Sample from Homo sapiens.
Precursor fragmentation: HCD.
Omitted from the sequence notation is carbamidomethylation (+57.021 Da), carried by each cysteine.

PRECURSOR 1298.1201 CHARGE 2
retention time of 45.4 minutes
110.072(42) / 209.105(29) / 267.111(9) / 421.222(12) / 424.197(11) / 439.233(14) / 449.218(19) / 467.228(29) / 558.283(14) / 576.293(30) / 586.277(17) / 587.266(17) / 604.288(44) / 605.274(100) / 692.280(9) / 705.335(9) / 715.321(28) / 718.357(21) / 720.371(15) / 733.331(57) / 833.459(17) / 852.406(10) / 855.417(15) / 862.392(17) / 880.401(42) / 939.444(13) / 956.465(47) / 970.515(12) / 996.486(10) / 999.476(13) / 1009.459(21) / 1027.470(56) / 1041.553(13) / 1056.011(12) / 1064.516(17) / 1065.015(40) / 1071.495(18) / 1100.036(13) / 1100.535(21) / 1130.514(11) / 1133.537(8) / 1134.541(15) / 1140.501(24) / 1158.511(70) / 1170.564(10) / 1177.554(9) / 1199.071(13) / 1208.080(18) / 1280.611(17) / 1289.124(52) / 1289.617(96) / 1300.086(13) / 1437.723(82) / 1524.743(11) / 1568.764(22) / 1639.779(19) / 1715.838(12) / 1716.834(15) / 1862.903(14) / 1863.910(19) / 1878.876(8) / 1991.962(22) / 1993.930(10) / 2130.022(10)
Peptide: ELSHHEFFMPGLVDTHIHASQY, probability 0.99
PTMs: none
Chemical formula: C118H167N31O34S
Theoretical neutral mass: 2594.2012 Da
Error: +9.4 ppm
Intensity explained: 88%
Bonds covered: 15 of 21
From protein: Guanine deaminase (GDA, Q9Y2T3)
Protein positions: 67-88
Species: Homo sapiens
Observed mass: 2594.226 Da
Peak annotations:
imm(H) 110.072
int HA 209.105
int HE 267.111
int HASQ 424.197
a4+ 439.233
b4-H2O+ 449.218
b4+ 467.228
a5+ 576.293
b5-H2O+ 586.277
y5-H2O+ 587.266
b5+ 604.288
y5+ 605.274
a6+ 705.335
b6-H2O+ 715.321
y6+ 718.357
b6+ 733.331
a7+ 852.406
y7+ 855.417
b7-H2O+ 862.392
b7+ 880.401
b16++ 939.444
y8+ 956.465
y17++ 996.486
a8+ 999.476
b8-H2O+ 1009.459
b8+ 1027.470
y18-H2O++ 1056.011
b18++ 1064.516
y18++ 1065.015
y9+ 1071.495
b19++ 1100.036
b19++ M+1 1100.535
a9+ 1130.514
y19++ 1133.537
b20-H2O++ 1134.541
b9-H2O+ 1140.501
b9+ 1158.511
y10+ 1170.564
b21-NH3++ 1199.071
parent-H2O++ 1289.124
parent-H2O++ M+1 1289.617
y13+ 1437.723
b13+ 1524.743
y14+ 1568.764
b14+ 1639.779
y15+ 1715.838
y15+ M+1 1716.834
y16+ 1862.903
y16+ M+1 1863.910
y17+ 1991.962